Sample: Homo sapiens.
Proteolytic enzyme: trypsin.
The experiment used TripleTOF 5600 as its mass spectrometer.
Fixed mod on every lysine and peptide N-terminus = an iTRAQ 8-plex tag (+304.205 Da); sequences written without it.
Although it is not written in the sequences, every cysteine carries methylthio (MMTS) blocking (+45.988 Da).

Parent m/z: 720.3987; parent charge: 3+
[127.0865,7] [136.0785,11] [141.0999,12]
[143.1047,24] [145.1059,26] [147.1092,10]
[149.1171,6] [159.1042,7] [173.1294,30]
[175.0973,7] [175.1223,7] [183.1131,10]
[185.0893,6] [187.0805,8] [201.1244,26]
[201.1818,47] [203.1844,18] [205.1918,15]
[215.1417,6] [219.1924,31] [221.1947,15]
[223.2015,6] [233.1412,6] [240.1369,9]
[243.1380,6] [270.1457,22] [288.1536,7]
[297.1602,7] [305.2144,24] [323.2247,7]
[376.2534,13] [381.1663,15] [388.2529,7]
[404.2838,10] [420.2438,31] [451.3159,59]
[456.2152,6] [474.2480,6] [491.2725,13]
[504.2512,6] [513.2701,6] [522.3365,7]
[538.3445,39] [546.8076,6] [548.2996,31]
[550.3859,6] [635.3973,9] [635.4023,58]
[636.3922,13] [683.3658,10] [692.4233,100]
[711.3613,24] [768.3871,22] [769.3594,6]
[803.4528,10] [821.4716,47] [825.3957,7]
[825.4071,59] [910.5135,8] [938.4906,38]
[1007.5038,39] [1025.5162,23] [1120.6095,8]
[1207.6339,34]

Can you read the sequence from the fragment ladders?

The precursor sits at m/z 720.3987 with charge 3+, so the neutral mass is 2158.174 Da.

y ions in order from the C-terminus, measured from water plus a proton (19.018):
y1 451.3159: +432.2981 = K(+304.21)
y2 538.3445: +87.0286 = S
y3 635.4023: +97.0578 = P
y4 692.4233: +57.0210 = G
y5 821.4716: +129.0483 = E
Beyond the last y ion, up to the whole peptide (MH+): 1337.71 = an unresolved gap

The b ions, taken from the N-terminus, build up from a proton (1.007):
b1 420.2438: +419.2365 = D with the terminal +304.21
b2 491.2725: +71.0287 = A
b3 548.2996: +57.0271 = G
b4 711.3613: +163.0617 = Y
b5 768.3871: +57.0258 = G
b6 825.4071: +57.0200 = G
b7 938.4906: +113.0835 = L/I
b8 1025.5162: +87.0256 = S

From b 1025.5162, y 821.4716 and the neutral mass: 313.20 = an unresolved gap

From these steps alone: DAGYGGLS(313.20 Da)EGPSK. Mass does not tell L from I, so L stands for either.

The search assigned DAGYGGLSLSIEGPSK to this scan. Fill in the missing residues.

Gap 313.20 -> LSI (313.200)
Peptide mass: 2158.173 Da (calculated).

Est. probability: 99%
Matched peaks:
y1: 451.3159
y2: 538.3445
y3: 635.4023
y4: 692.4233
y5: 821.4716
b1: 420.2438
b2: 491.2725
b3: 548.2996
b4: 711.3613
b5: 768.3871
b6: 825.4071
b7: 938.4906
b8: 1025.5162
y5-H2O: 803.4528
b8-H2O: 1007.5038
b9-H2O: 1120.6095
b10-H2O: 1207.6339
a4: 683.3658
internal LS-CO: 173.1294
internal LS-H2O: 183.1131
internal LS: 201.1244
internal SLS-H2O: 270.1457
internal SLS: 288.1536
imm(Y): 136.0785
cleaved tag: 305.2144